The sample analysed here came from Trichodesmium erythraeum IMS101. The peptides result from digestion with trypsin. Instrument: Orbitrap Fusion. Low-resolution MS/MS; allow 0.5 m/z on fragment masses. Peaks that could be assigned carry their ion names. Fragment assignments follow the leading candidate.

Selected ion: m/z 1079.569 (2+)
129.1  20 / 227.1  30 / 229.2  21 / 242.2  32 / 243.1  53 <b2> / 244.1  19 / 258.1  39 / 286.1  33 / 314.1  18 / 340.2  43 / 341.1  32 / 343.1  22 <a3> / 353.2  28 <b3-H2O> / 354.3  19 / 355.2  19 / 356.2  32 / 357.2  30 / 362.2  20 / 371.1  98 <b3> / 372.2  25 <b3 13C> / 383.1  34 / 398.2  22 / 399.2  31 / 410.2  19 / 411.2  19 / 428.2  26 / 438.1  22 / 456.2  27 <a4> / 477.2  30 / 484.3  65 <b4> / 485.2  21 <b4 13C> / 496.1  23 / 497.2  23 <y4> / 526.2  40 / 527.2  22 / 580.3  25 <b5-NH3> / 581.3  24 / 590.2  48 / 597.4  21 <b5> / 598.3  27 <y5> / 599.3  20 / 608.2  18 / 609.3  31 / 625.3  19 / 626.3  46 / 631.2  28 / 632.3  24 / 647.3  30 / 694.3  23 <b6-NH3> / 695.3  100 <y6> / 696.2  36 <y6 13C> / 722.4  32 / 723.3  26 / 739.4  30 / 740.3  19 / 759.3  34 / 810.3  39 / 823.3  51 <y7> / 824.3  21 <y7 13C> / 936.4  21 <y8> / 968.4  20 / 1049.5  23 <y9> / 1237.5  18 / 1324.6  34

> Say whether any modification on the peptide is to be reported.
Yes, it has oxidation on M17.

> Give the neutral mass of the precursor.
With 1.00728 as the proton mass, (m/z − 1.00728) × 2 = 2157.123 Da.

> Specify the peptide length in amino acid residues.
Length: 19 residues.

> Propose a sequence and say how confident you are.
IEQILNGVELLLKPTDM[Oxidation]ES
Confidence: near certain
Other possibilities: none close

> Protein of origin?
mRNA interferase (Tery_0630, Q118K2), residues 101 to 119.

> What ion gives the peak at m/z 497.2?
The m/z 497.2 peak is y4, meaning the last 4 residues (DMES), charge 1+.

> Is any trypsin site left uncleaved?
It has none.